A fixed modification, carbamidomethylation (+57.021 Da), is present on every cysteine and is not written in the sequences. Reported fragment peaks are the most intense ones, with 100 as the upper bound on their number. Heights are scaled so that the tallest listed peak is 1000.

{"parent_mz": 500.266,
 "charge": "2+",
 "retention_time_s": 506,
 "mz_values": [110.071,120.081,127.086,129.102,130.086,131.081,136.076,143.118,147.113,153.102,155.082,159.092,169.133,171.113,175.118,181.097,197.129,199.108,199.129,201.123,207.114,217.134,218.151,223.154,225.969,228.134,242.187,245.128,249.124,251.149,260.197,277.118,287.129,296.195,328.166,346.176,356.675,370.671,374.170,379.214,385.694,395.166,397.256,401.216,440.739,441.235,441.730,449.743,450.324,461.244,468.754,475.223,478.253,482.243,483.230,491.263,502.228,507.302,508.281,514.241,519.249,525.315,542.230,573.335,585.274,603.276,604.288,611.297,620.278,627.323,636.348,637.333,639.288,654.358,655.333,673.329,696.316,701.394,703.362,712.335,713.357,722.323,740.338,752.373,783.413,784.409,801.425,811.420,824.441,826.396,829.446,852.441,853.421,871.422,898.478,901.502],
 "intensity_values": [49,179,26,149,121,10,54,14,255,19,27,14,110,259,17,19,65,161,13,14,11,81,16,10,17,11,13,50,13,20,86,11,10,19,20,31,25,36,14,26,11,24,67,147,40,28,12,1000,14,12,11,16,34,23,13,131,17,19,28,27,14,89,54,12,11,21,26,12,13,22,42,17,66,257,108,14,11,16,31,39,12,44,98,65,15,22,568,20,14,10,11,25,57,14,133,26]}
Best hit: TPFEQHIK (confidence 0.99)
Modifications: none
Elemental formula: C46H70N12O13
Share of listed intensity explained: 78%
Cleavages seen: 7 of 7
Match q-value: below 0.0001
Explained peaks: 449.743 (y7++), 801.425 (y6), 171.113 (a2), 654.358 (y5), 147.113 (y1), 120.081 (Imm-F), 199.108 (b2), 129.102 (y1-H2O), 401.216 (y6++), 898.478 (y7), 491.263 (p-H2O++), 130.086 (y1-NH3), 740.338 (b6), 525.315 (y4), 260.197 (y2), 217.134 (PF-CO internal), 397.256 (y3), 639.288 (PFEQH internal), 752.373 (PFEQHI internal), 853.421 (b7), 245.128 (PF internal), 110.071 (Imm-H), 722.323 (b6-H2O), 636.348 (y5-H2O), 440.739 (y7-H2O++), 370.671 (b6++), 346.176 (b3), 395.166 (EQH internal), 603.276 (b5), 251.149 (HI internal), 328.166 (b3-H2O), 507.302 (y4-H2O), 181.097 (b2-H2O), 502.228 (PFEQ internal), 637.333 (y5-NH3), 475.223 (b4), 783.413 (y6-H2O), 374.170 (PFE internal), 249.124 (FE-CO internal), 242.187 (y2-H2O), 277.118 (FE internal), 223.154 (HI-CO internal)

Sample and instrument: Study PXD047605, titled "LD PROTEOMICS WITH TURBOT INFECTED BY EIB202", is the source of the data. Material from Scophthalmus maximus was analysed. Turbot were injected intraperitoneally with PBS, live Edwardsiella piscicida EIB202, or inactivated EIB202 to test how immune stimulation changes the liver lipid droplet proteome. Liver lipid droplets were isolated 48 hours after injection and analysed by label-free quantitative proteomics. Sample conditions: material: liver lipid droplets; time: 48 hours post-injection; treatment: PBS injection (control). Proteolytic enzyme: trypsin. Instrument: Q Exactive HF; fragmentation: HCD.